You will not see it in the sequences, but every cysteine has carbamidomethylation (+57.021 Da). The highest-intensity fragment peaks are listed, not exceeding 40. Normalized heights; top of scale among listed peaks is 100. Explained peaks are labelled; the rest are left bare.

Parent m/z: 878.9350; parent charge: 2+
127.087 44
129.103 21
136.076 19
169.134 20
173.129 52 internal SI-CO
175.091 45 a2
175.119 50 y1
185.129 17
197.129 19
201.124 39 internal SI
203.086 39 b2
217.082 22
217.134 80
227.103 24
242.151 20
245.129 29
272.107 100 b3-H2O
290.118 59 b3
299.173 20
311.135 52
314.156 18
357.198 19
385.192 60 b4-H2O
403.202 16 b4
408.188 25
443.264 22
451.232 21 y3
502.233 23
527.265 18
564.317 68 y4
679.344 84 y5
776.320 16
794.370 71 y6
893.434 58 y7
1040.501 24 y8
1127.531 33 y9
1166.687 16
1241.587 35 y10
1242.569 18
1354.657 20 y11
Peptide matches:
1) AMSILNSFVN[Deamidated]DIFER [0.99]
Chemical formula: C78H121N19O25S; Precursor mass error: +3.0 ppm; Explained intensity: 61%; Neutral mass: 1755.855 Da; Stretches of unproven order: A1-M2, F13-E14

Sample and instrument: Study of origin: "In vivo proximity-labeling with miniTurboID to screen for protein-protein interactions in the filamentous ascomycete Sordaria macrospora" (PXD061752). This one is from Sordaria macrospora. Recorded for this sample: material: mycelium, biotin affinity-enriched proteins; medium: Biomalt maize medium. Protease for the digest: trypsin. The mass spectrometer was Q Exactive HF. The software merged each recognised isotope cluster into one peak at charge 1.